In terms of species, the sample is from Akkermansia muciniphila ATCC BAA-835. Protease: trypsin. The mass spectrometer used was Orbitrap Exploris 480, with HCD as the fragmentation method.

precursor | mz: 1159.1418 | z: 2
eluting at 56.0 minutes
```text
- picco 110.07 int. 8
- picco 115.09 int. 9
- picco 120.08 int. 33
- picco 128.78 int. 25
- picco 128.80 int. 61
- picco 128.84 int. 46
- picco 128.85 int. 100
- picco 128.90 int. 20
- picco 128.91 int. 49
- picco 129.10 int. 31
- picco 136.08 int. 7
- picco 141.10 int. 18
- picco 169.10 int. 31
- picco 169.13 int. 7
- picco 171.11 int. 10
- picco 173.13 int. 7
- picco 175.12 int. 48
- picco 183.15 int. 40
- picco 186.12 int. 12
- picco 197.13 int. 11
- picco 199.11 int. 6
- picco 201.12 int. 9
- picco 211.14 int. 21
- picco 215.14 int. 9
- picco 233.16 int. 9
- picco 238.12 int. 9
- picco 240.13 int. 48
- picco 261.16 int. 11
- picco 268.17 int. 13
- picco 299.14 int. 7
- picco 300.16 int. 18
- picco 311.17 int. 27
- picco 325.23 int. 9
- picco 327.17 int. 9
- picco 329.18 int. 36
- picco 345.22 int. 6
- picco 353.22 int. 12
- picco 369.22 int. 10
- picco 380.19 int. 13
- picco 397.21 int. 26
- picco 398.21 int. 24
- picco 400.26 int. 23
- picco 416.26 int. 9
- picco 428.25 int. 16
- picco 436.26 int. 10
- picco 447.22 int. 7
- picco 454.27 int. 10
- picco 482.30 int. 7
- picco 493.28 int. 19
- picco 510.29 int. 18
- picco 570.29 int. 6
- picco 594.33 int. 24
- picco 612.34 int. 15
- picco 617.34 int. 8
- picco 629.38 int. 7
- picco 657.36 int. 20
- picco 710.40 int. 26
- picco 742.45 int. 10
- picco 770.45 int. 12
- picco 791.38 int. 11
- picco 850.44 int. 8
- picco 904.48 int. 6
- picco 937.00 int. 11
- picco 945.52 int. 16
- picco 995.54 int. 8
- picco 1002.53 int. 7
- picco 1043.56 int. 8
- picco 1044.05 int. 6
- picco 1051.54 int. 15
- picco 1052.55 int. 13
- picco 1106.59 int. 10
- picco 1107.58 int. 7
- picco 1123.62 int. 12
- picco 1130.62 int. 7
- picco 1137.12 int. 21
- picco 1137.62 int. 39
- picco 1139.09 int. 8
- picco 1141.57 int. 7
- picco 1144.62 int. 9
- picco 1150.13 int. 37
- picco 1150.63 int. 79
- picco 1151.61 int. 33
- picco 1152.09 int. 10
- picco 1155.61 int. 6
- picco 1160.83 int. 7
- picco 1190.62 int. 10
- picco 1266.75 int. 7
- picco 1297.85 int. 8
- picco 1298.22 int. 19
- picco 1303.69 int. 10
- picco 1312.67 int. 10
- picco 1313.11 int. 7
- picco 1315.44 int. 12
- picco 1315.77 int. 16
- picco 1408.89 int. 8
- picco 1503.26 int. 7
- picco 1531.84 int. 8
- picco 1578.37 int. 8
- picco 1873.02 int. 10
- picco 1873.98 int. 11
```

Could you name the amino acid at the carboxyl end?
R = arginine.

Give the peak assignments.
175.12 is y_1 +R, 345.22 is y_3 +GL, 416.26 is y_4 +A, 617.34 is y_6 +SN, 791.38 is y_7 +C(pam), 1051.54 is y_9 +FI, 710.40 is y_12^2+ +VLR, 945.52 is y_16^2+, 215.14 is b_2 +LT, 329.18 is b_3 +N, 428.25 is b_4 +V, 1303.69 is y_11-NH3, 937.00 is y_16-NH3^2+, 197.13 is b_2-H2O, 311.17 is b_3-H2O, 400.26 is a_4, 1150.13 is precursor-H2O^2+, 1150.63 is precursor-NH3^2+, 570.29 is PMLEV internal, 120.08 is immonium F

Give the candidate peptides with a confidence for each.
LTNVPMLEVLRFIC(pam)SNAGLR
P(correct): 0.90

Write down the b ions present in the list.
b2, b3 and b4.